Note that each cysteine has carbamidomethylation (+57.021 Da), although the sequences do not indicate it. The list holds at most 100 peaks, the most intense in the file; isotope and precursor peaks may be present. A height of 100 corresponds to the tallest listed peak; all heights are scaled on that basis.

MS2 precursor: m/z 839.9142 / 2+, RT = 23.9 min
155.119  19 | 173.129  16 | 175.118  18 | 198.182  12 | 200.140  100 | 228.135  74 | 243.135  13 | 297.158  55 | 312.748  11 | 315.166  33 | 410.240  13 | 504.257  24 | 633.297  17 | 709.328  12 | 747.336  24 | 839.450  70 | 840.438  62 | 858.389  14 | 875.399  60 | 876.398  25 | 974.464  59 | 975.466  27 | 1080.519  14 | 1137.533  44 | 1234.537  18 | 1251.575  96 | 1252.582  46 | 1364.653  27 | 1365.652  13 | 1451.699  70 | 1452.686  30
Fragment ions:
175.118 → y1
504.257 → y4
633.297 → y5
747.336 → y6
875.399 → y7
974.464 → y8
1137.533 → y9
1251.575 → y10
1364.653 → y11
1451.699 → y12
228.135 → b2
315.166 → b3
1234.537 → y10-NH3
297.158 → b3-H2O
410.240 → b4-H2O
200.140 → a2
876.398 → y7 isotope
975.466 → y8 isotope
1252.582 → y10 isotope
1365.652 → y11 isotope
Assignment: NISINYVQNENTNR
Confidence: 0.99
Not ruled out: none
PTMs: none; Chemical formula: C69H111N23O26; Monoisotopic mass: 1677.8071 Da; Precursor error: +4.0 ppm; Cleavages seen: 10 of 13; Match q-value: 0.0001; Residues whose order the peaks leave open: N1-I2, N11-N13

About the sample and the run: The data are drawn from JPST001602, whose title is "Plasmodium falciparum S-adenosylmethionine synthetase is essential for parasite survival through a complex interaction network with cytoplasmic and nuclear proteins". Sample details: organism: Plasmodium falciparum; strain: NF54; extract: streptavidin pull-down of biotinylated proteins; method: nanoLC-MS/MS Orbitrap Exploris 480 DDA positive mode. Digestion protease: trypsin. Fragmented using HCD.